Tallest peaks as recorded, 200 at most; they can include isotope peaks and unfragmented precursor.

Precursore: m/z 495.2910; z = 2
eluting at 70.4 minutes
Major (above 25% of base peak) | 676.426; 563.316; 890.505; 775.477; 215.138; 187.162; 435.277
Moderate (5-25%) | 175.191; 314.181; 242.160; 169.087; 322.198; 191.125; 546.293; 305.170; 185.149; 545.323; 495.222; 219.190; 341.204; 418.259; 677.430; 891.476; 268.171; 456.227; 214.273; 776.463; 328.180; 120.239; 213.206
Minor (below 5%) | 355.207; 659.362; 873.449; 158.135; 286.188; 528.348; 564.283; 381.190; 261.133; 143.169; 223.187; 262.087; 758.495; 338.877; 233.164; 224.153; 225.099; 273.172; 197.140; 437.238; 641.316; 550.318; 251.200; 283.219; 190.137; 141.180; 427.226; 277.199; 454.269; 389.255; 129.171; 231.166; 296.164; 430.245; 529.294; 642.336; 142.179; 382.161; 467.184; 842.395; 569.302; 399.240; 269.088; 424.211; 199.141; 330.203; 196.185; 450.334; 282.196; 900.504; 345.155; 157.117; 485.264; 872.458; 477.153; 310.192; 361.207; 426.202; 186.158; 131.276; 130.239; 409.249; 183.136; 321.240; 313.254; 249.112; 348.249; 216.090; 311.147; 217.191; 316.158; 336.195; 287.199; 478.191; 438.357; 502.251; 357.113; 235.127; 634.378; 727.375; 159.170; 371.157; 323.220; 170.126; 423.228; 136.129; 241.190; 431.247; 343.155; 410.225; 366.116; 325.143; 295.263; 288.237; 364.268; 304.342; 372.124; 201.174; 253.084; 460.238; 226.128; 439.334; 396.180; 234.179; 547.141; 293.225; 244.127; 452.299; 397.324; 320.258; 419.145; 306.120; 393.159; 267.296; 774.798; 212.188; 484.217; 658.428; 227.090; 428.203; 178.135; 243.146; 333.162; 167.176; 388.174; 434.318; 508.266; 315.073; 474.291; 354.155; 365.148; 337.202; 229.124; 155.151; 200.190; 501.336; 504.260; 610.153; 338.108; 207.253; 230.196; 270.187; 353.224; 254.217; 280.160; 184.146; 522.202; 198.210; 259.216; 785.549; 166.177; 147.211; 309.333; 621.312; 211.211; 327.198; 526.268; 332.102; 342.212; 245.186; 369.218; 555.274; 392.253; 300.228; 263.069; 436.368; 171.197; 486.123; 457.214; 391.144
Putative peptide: VDVLQIFR - confident, 99%
Mods: none; Molecular formula: C46H76N12O12; Explained intensity: 52%; Bond coverage: 6 of 7; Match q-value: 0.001; Precursor neutral mass: 988.567 Da; Specificity: one end was not made by the enzyme
Peak annotations: {"286.19": "a3", "296.16": "b3-H2O", "305.17": "y2-NH3", "314.18": "b3", "322.20": "y2", "330.20": "y5-NH3²⁺", "409.25": "b4-H2O", "418.26": "y3-NH3", "435.28": "y3", "437.24": "y7-NH3²⁺", "545.32": "y4-H2O", "546.29": "y4-NH3", "563.32": "y4", "659.36": "y5-NH3", "676.43": "y5", "677.43": "y5 iso1", "758.50": "y6-NH3", "775.48": "y6", "873.45": "y7-NH3", "890.51": "y7"}

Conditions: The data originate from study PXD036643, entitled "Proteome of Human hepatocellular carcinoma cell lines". In terms of species, the sample is from Homo sapiens. Protein digestion was performed with trypsin. MS2 spectra: HCD, acquired on Q Exactive HF.